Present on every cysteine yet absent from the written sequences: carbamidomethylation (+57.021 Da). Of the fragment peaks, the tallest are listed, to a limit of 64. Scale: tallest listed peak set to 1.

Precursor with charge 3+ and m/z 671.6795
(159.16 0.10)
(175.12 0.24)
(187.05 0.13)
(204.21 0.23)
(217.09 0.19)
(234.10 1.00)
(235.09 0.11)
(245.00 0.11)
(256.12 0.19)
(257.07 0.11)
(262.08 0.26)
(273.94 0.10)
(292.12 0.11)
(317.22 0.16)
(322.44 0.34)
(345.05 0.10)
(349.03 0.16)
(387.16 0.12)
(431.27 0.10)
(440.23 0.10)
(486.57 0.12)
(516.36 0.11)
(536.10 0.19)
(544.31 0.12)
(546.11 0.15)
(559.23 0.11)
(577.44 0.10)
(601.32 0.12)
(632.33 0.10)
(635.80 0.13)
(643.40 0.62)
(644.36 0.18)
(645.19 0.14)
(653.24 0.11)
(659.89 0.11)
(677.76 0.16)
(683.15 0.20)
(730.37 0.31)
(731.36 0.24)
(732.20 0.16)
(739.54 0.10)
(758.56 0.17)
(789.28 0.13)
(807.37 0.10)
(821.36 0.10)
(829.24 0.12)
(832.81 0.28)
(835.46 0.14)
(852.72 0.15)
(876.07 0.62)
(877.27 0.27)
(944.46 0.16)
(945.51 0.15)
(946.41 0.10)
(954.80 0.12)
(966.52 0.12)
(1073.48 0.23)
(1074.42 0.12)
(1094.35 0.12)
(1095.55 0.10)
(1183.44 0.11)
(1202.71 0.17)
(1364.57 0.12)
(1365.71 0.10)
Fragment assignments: y2 +GK 204.21, y3 +I 317.22, y3++ 159.16, y7 643.40, y7++ 322.44, y8 +S 730.37, y10 +DV 944.46, y11 +E 1073.48, y12++ +K 601.32, y13 +Y 1364.57, y13++ 683.15, y14++ +L 739.54, y17++ +SSV 876.07, b2 +NF 262.08, b3 +S 349.03, b10 1183.44, y2-NH3 187.05, a2 234.10, y7 isotope 644.36, y11 isotope 1074.42, y13 isotope 1365.71
Top candidate: NFSSVLYKEDVSPGTAIGK as its M+1 isotope
Certainty: 40%

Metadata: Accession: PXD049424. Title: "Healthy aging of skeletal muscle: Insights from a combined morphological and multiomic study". The sample under study is from Homo sapiens. Cryosections lysed in SDS buffer with sonication, reduced (TCEP), alkylated (IAA), S-Trap trypsin digestion; nano-LC C18 120 min gradient, DIA acquisition on Orbitrap with iRT standards; MaxQuant library-based LFQ. Sample details: material: skeletal muscle biopsy; clinical group: healthy (no neuromuscular disorder); extract: whole tissue protein lysate, tryptic digest. Digest: trypsin. Acquired on Orbitrap Fusion Lumos with HCD. Fragments were measured at unit resolution, so match them within 0.5 m/z.